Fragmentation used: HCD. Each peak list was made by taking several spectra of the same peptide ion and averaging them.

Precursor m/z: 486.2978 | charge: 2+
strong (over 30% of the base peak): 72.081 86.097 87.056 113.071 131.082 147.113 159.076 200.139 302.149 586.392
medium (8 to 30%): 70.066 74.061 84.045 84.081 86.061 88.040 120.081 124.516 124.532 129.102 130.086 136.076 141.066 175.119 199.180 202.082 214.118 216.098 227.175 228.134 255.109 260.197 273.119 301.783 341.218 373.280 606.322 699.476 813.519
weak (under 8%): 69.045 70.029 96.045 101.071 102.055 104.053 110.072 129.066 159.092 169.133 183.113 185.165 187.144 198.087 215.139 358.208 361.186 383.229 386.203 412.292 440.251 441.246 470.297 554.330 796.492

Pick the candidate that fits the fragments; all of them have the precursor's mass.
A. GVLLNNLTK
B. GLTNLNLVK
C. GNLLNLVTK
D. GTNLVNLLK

Select D (GTNLVNLLK).

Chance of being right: 99%
Fragment annotation: imm V 72.081, imm T 74.061, imm K-NH3 84.081, imm L/I 86.097, imm N 87.056, y1-H2O 129.102, y1-NH3 130.086, a2 131.082, b2-H2O 141.066, y1 147.113, b2 159.076, int(TN-H2O) 198.087, int(LL-CO) 199.180, int(NL-CO) 200.139, int(VN) 214.118, int(TN) 216.098, int(LL) 227.175, int(NL) 228.134, b3-H2O 255.109, y2 260.197, b3 273.119, int(NLL) 341.218, a4 358.208, y3 373.280, b4 386.203, int(NLVN) 441.246, y4-NH3 470.297, y5 586.392, y6 699.476, y7-NH3 796.492, y7 813.519